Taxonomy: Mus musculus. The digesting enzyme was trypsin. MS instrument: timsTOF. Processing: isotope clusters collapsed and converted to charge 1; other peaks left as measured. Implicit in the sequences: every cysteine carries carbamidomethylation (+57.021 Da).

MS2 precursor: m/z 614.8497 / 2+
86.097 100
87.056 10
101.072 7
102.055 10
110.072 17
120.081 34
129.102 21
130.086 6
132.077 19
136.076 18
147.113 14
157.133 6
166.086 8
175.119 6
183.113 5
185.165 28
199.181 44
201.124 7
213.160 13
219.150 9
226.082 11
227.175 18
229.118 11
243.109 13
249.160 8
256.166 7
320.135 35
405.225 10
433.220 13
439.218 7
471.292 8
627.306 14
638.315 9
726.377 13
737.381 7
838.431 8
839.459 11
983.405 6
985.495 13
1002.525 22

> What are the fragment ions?
y1 +K = 147.113, y5 = 627.306, y6 +V = 726.377, y7 +I = 839.459, y8 +Y = 1002.525, b2 +II = 227.175, y1-H2O = 129.102, y1-NH3 = 130.086, y8-NH3 = 985.495, a2 = 199.181, int(IV-CO) = 185.165, int(EV-CO) = 201.124, int(IV) = 213.160, int(EV) = 229.118, imm L/I = 86.097, imm E = 102.055, imm H = 110.072, imm Y = 136.076

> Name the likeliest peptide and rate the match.
IIYIVHDEVK (0.99)

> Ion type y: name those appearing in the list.
y1, y5, y6, y7 and y8.